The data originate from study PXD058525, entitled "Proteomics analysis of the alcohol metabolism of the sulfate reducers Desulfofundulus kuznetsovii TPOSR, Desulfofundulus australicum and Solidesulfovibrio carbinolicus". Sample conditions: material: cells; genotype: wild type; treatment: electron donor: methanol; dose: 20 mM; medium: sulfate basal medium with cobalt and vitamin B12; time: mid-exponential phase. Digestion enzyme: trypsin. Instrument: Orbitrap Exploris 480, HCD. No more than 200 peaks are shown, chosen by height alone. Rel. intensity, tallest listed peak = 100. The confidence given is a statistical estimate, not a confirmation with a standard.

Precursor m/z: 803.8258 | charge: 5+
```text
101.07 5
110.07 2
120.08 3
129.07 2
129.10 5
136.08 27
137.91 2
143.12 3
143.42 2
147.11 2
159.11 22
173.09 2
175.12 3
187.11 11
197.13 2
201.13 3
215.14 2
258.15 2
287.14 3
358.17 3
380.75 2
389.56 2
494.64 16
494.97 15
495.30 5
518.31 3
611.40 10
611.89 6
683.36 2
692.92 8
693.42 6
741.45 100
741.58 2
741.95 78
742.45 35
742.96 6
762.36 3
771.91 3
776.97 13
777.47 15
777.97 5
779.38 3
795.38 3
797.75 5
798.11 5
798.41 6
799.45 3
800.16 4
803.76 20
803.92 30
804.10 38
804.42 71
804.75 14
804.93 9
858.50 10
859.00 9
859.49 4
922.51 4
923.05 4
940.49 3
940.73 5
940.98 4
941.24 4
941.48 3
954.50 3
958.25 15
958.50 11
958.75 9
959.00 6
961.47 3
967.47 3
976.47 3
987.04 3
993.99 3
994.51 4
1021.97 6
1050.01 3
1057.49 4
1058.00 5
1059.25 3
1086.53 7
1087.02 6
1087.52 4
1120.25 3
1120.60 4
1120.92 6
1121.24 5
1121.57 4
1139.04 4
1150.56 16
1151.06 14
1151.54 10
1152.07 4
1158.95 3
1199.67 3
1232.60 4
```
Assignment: SVATNALGEDYMKTHPDVLEQYAPYGLTK[+42.0470]PIPANLR
Assignment confidence: 35%
Alternatives: something unlisted (65%)
Ions assigned: 175.12 = y1 +R, 611.40 = y11^2+, 692.92 = y12^2+ +Y, 741.45 = y13^2+ +P, 494.64 = y13^3+, 776.97 = y14^2+ +A, 518.31 = y14^3+, 858.50 = y15^2+ +Y, 922.51 = y16^2+ +Q, 987.04 = y17^2+ +E, 1120.25 = y29^3+, 187.11 = b2 +SV, 258.15 = b3 +A, 1086.53 = b20^2+, 1150.56 = b21^2+ +Q, 159.11 = a2, 173.09 = internal AT, 215.14 = internal LT, 287.14 = internal ATN, 358.17 = internal ATNA, 101.07 = immonium Q, 110.07 = immonium H, 136.08 = immonium Y, 494.97 = y13^3+ M+1, 495.30 = y13^3+ M+2, 611.89 = y11^2+ M+1, 693.42 = y12^2+ M+1, 741.95 = y13^2+ M+1, 742.45 = y13^2+ M+2, 742.96 = y13^2+ M+3, 777.47 = y14^2+ M+1, 777.97 = y14^2+ M+2, 859.00 = y15^2+ M+1, 1151.06 = b21^2+ M+1